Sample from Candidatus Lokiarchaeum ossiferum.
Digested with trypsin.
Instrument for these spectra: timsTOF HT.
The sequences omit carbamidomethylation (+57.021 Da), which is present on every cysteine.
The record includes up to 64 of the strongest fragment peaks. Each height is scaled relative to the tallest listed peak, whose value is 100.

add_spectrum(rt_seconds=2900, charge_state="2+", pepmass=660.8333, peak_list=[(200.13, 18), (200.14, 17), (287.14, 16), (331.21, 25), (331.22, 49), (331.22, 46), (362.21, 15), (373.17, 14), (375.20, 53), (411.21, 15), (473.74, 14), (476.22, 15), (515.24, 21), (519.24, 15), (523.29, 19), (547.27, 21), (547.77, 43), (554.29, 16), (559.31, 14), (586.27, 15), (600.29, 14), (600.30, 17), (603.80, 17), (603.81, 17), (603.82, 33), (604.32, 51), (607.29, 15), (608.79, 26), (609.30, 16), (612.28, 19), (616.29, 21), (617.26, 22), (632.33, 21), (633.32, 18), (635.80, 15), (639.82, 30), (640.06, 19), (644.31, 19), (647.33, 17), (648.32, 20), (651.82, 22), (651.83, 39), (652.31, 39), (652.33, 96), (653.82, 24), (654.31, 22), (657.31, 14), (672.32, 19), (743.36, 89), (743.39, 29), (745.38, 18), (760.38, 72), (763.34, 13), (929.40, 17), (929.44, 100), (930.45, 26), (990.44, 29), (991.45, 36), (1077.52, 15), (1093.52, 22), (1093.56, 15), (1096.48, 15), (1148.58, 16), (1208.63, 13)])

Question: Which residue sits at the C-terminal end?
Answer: R (arginine).

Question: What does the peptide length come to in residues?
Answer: Its length is 10 residues.

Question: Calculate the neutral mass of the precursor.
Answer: M = (m/z − 1.00728) × 2 = 1319.652 Da.

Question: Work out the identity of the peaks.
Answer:
331.22: y2 +RR
760.38: y6
473.74: y7++ +W
1093.52: y8 +F
547.27: y8++
603.81: y9++ +L
375.20: b3 +NLF
632.33: b5 +WA
990.44: b8 +GWD
743.36: y6-NH3
929.44: y7-NH3
672.32: b6-NH3
200.14: a2
604.32: a5
651.83: parent-H2O++
652.31: parent-NH3++
515.24: internal GWDR
991.45: b8 13C

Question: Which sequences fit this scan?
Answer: NLFWAGWDRR
Confidence: 99%
Other possibilities: none found

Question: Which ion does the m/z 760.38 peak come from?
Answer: The annotation at m/z 760.38 is y6, which stands for the last 6 residues (AGWDRR), charge 1+.